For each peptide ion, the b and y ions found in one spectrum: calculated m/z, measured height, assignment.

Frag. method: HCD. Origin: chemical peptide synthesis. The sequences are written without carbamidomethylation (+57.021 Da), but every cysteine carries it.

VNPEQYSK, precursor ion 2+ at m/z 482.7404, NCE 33
147.113	45	y1+
214.119	26	b2+
234.145	12	y2+
376.185	35	y6++
397.208	16	y3+
525.267	20	y4+
654.309	21	y5+
751.362	100	y6+

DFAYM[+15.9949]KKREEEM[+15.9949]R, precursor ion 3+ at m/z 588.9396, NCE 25
263.103	25	b2+
716.340	50	y10++
751.858	100	y11++

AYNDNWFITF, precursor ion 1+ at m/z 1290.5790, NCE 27
235.108	5	b2+
267.134	5	y2+
349.151	5	b3+
380.218	4	y3+
464.178	15	b4+
578.221	26	b5+
713.366	4	y5+
764.300	100	b6+
911.368	60	b7+
1024.452	29	b8+
1125.500	10	b9+

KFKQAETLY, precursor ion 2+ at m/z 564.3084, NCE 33
182.081	100	y1+
276.171	21	b2+
295.165	40	y2+
366.706	7	b6++
396.213	3	y3+
404.266	12	b3+
417.229	27	b7++
473.771	20	b8++
500.261	4	y8++
532.324	12	b4+
603.361	18	b5+
732.404	41	b6+
833.452	60	b7+
852.446	11	y7+
946.536	32	b8+
999.515	7	y8+

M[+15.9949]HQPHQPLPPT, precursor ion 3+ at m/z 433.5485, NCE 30
120.066	4	y1+
217.118	54	y2+
285.102	11	b2+
314.171	23	y3+
324.140	4	b5++
388.169	100	b6++
413.160	14	b3+
436.695	49	b7++
493.237	70	b8++
541.764	4	b9++
647.272	10	b5+
775.330	10	b6+
985.467	2	b8+

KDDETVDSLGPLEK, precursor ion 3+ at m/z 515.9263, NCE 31
147.113	8	y1+
243.650	6	y4++
244.129	4	b2+
272.160	4	y5++
276.155	10	y2+
328.703	3	y6++
344.661	1	b6++
359.156	4	b3+
372.219	2	y7++
389.239	4	y3+
445.691	3	b8++
486.292	23	y4+
488.199	8	b4+
543.314	100	y5+
589.246	44	b5+
656.398	20	y6+
688.315	20	b6+
743.430	24	y7+
803.342	19	b7+
858.457	34	y8+
890.374	19	b8+
957.525	1	y9+

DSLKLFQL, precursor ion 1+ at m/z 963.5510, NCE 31
203.066	7	b2+
260.160	4	y2+
316.150	12	b3+
407.229	6	y3+
444.245	30	b4+
557.329	100	b5+
648.408	23	y5+
704.398	46	b6+
832.456	16	b7+

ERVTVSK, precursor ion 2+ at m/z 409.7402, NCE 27
147.113	78	y1+
234.145	75	y2+
286.151	5	b2+
333.213	7	y3+
345.219	33	y6++
385.219	4	b3+
434.261	8	y4+
486.267	32	b4+
533.329	5	y5+
585.336	100	b5+
672.367	85	b6+